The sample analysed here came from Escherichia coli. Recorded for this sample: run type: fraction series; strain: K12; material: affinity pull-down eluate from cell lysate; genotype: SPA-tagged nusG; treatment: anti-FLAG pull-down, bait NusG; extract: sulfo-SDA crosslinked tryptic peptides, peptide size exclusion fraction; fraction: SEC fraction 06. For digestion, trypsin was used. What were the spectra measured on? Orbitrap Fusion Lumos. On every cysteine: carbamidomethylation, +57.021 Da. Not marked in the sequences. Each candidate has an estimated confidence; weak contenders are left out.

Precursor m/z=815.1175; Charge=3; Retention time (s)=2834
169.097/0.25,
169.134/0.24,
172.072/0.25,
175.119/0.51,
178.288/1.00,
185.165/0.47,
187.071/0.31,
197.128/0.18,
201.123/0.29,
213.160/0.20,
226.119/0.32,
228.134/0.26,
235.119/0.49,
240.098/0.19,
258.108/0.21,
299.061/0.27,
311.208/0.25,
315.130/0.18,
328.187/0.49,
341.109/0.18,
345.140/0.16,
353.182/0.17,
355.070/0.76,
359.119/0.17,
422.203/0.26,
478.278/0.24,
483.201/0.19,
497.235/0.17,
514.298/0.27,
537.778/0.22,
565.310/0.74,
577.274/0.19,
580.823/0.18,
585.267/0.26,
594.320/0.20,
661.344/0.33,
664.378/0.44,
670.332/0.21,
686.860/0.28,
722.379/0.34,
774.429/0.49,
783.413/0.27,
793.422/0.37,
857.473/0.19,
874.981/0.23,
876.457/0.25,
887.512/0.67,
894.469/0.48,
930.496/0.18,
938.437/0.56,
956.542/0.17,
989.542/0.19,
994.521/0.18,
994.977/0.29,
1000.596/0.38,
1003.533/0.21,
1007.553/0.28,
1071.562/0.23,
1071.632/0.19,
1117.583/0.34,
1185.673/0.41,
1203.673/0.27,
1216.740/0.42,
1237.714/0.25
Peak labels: 175.119 = y1+; 537.778 = b10++; 594.320 = b11++; 661.344 = y5+; 670.332 = b6+; 686.860 = b13++; 722.379 = b14++; 774.429 = y6+; 783.413 = b7+; 887.512 = y7+; 1000.596 = y8+; 1071.632 = y9+; 1185.673 = y10+
Candidate: LGSQFHIPHGLANALLICNVIR
Chance of being right: 0.99
Chemical formula: C110H179N33O28S | Calculated mass: 2442.3318 Da | Precursor error: -0.5 ppm | Intensity explained: 23% | Backbone bonds with an ion: 11 of 21 | Source protein: Bifunctional aldehyde-alcohol dehydrogenase AdhE (adhE, P0A9Q8) | Residues: 729-750 | Organism: Escherichia coli